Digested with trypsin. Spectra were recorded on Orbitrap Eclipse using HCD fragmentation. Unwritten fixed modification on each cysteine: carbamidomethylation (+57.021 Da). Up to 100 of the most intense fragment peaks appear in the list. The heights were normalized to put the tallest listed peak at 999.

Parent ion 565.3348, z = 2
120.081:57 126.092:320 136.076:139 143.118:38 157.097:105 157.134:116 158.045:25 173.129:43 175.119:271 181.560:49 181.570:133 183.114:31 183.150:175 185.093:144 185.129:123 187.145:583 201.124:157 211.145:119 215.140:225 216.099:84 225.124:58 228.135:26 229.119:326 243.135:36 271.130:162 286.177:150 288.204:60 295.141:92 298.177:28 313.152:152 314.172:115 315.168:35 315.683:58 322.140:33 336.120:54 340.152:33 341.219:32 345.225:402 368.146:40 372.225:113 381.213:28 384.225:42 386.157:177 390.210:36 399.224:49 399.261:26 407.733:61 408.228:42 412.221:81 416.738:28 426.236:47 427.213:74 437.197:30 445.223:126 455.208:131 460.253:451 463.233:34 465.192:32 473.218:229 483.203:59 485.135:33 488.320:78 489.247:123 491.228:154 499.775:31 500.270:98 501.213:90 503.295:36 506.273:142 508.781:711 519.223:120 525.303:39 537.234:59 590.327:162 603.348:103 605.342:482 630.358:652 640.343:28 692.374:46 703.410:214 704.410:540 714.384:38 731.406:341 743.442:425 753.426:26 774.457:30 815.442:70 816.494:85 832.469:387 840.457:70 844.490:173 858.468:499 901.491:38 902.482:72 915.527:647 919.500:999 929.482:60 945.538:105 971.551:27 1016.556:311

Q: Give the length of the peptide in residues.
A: It contains 10 residues.

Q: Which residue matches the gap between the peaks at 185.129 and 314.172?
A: With a residue mass of 129.043, glutamate (E) matches the gap of 129.043.

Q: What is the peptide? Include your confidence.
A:
1) LAEILSINTR (prob. 0.99)

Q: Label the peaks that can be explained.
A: y1 +R 175.119 | y3 +NT 390.210 | y4 +I 503.295 | y5 +S 590.327 | y6 +L 703.410 | y7 +I 816.494 | y8 +E 945.538 | b2 +LA 185.129 | b3 +E 314.172 | a2 157.134 | a3 286.177

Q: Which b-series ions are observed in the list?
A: b2 and b3.

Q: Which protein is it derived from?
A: Histone acetyltransferase ESA1 (ESA1, Q08649), residues 37 to 46.